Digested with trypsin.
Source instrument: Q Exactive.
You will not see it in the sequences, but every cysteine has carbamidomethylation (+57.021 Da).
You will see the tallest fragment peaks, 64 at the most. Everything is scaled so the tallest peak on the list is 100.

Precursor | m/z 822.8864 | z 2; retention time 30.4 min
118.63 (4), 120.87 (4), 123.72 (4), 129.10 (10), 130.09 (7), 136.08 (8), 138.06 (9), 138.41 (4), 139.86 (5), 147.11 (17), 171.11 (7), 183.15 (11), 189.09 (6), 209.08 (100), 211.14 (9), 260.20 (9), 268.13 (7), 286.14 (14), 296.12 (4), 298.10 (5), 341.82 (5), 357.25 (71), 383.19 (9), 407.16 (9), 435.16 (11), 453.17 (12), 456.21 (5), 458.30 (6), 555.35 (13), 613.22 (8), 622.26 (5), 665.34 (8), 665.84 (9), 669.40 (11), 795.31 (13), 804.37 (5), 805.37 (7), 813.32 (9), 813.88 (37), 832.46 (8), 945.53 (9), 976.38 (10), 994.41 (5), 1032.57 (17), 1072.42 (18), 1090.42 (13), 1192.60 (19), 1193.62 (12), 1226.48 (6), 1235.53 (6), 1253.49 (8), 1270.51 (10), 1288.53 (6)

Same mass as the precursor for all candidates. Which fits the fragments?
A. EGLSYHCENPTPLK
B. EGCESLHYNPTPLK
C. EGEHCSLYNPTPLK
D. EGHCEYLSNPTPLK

C
The b and y ions that match come to 9 for A, 12 for B, 17 for C and 10 for D.

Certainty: 99%
Peak labels: y(1) = 147.11, y(2) = 260.20, y(3) = 357.25, y(4) = 458.30, y(5) = 555.35, y(6) = 669.40, y(7) = 832.46, y(8) = 945.53, y(9) = 1032.57, y(10) = 1192.60, y(11) 2+ = 665.34, b(4) = 453.17, b(7) = 813.32, b(7) 2+ = 407.16, b(8) = 976.38, b(9) = 1090.42, b(11) = 1288.53, y(1)-H2O = 129.10, y(1)-NH3 = 130.09, b(3)-H2O = 298.10, b(4)-H2O = 435.16, b(7)-H2O = 795.31, b(9)-H2O = 1072.42, b(11)-H2O = 1270.51, prec-H2O 2+ = 813.88, int(PL-CO) = 183.15, int(PL) = 211.14, imm(Y) = 136.08, y(11) 2+ isotope = 665.84